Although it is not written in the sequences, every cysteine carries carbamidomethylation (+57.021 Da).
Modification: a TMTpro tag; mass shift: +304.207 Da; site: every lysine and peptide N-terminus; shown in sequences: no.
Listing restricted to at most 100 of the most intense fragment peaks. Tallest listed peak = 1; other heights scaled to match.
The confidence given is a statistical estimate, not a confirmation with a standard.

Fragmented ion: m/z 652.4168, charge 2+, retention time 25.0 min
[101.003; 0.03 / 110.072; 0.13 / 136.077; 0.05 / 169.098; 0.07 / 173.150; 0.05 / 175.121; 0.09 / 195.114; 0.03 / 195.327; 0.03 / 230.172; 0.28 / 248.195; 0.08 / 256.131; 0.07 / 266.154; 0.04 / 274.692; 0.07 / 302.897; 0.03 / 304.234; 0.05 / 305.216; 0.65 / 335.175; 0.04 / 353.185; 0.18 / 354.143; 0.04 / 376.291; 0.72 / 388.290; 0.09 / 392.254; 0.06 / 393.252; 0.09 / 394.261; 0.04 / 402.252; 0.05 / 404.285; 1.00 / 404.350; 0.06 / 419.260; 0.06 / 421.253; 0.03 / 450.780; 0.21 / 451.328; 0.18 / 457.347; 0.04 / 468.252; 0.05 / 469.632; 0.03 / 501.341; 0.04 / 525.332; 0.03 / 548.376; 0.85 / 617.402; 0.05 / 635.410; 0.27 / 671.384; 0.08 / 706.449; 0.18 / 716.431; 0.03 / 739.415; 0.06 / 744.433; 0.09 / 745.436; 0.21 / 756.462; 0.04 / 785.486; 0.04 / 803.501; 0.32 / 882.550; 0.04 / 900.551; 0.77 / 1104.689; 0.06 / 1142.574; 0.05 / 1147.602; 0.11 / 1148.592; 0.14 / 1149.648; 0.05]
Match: VPPASPK
Certainty: 99%
PTMs: only the fixed ones | Formula: C48[13C]14H104N10[15N]4O15 | Calculated mass: 1302.8157 Da | Precursor error: +2.6 ppm | Intensity explained: 71% | Protein: Protein piccolo (Pclo, Q9QYX7) | Location: 3594-3600 | Measured neutral mass: 1302.819 Da
Fragment matches:
* 169.098 = internal PA
* 195.114 = internal PP
* 256.131 = internal PAS
* 266.154 = internal PPA
* 305.216 = tag ion
* 353.185 = internal PPAS
* 376.291 = a1
* 393.252 = y5-H2O(2+)
* 402.252 = y5(2+)
* 404.285 = b1
* 450.780 = y6(2+)
* 451.328 = y1
* 501.341 = b2
* 548.376 = y2
* 617.402 = y3-H2O
* 635.410 = y3
* 706.449 = y4
* 756.462 = b5
* 785.486 = y5-H2O
* 803.501 = y5
* 882.550 = y6-H2O
* 900.551 = y6

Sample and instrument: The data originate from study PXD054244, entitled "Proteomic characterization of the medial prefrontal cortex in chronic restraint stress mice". The biological source of the sample is Mus musculus. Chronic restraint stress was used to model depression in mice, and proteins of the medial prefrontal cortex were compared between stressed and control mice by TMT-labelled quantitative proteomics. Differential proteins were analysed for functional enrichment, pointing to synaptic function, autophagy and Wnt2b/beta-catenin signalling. Experimental condition: material: medial prefrontal cortex. Proteins were subjected to digestion with trypsin. For these measurements the instrument was Orbitrap Fusion Lumos.